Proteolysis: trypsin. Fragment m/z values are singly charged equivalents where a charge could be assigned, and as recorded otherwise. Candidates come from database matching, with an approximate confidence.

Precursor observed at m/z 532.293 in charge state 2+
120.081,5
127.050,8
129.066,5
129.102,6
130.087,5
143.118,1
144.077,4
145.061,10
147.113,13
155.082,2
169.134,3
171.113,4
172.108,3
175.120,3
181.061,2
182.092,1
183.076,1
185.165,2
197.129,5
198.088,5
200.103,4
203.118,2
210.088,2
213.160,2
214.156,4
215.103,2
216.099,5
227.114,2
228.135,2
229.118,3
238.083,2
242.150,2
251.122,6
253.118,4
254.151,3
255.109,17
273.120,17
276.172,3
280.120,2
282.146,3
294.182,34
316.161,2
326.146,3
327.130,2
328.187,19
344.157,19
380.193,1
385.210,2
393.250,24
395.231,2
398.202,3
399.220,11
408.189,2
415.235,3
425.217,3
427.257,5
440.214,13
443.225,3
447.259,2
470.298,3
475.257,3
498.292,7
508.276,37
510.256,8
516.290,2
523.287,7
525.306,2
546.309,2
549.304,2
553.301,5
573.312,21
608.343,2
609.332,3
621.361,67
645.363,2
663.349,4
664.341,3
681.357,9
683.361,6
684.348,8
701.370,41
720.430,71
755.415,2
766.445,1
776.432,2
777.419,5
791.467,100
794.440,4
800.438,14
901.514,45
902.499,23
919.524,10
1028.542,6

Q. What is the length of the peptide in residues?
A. Its length is 10 residues.

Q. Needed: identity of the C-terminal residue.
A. Residue: lysine (K).

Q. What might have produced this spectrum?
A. GSQAVLDVFK
Probability correct: 99%

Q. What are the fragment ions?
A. y1 147.113, y2 294.182, y3 393.250, y4 508.276, y5 621.361, y6 720.430, y7 791.467, y8 919.524, b2 145.061, b3 273.120, b4 344.157, b5 443.225, y1-H2O 129.102, y1-NH3 130.087, y2-H2O 276.172, y8-H2O 901.514, y8-NH3 902.499, b2-H2O 127.050, b3-H2O 255.109, b4-H2O 326.146, b4-NH3 327.130, b5-H2O 425.217, a4 316.161, precursor-H2O++ 523.287, int AV-CO 143.118, int AV 171.113, int QA-CO 172.108, int VL-CO 185.165, int SQ-H2O 198.088, int QA 200.103, int VL 213.160, int DV 215.103, int SQ 216.099, int LD 229.118, int VLD 328.187, int VLDV 427.257, int LDVF 475.257, immonium F 120.081